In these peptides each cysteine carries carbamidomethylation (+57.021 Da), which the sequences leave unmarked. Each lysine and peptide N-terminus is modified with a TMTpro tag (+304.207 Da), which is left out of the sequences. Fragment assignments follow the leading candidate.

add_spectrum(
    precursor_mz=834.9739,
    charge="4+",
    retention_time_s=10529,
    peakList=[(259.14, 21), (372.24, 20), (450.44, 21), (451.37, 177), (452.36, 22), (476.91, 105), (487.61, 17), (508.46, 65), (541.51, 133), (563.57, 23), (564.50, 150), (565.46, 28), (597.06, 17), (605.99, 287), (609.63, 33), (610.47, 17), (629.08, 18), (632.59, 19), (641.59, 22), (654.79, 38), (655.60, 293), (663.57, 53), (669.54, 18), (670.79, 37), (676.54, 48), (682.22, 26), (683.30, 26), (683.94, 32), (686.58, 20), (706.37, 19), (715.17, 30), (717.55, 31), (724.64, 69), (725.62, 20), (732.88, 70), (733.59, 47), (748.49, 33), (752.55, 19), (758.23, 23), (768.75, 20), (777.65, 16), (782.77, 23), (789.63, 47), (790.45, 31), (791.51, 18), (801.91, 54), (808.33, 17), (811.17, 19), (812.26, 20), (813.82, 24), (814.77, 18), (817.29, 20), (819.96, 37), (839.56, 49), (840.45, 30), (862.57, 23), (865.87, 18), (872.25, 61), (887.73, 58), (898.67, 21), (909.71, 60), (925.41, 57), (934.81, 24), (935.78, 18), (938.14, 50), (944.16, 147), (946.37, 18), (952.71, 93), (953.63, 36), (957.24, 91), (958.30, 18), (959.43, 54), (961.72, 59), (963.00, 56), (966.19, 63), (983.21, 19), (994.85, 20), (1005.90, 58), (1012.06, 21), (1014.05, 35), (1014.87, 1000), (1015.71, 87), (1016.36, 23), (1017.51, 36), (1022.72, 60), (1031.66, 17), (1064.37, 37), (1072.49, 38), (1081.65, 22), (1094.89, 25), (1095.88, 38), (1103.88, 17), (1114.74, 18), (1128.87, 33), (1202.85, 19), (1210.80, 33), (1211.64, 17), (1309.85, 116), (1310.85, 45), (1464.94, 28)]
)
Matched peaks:
| m/z | ion |
|---|---|
| 451.37 | y1 +K |
| 564.50 | y2 +L |
| 663.57 | y3 +V |
| 782.77 | y12++ |
| 966.19 | y16++ |
| 1014.87 | y17++ +P |
| 1064.37 | y18++ +V |
| 1128.87 | y19++ +E |
| 676.54 | b3 +ELE |
| 839.56 | b4 +Y |
| 952.71 | b5 +L |
| 476.91 | b5++ |
| 1081.65 | b6 +E |
| 541.51 | b6++ |
| 1210.80 | b7 +E |
| 605.99 | b7++ |
| 1309.85 | b8 +V |
| 655.60 | b8++ |
| 887.73 | b13++ |
| 944.16 | b14++ +L |
| 957.24 | y16-H2O++ |
| 452.36 | y1 isotope |
| 565.46 | y2 isotope |
| 840.45 | b4 isotope |
| 953.63 | b5 isotope |
| 1211.64 | b7 isotope |
| 1310.85 | b8 isotope |
Interpretation: ELEYLEEVPPGNVLGIGGLQDFVLK (0.99)
Mods: only the fixed ones | Elemental formula: C142[13C]14H248N30[15N]4O45 | Precursor error: +4.5 ppm | Backbone bonds with an ion: 12 of 24 | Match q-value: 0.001 | From protein: Elongation factor-like GTPase 1 (EFL1, Q7Z2Z2) | Neutral mass: 3335.866 Da | Residues whose order the peaks leave open: E1-E3, P10-V13, G15-F22

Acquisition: Biological source: Homo sapiens. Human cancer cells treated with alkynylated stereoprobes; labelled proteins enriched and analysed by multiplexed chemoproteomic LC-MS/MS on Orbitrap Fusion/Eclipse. Sample conditions: strain: Ramos; material: cells. The protease here was trypsin. The method of fragmentation was CID. Fragment tolerance: 0.5 m/z.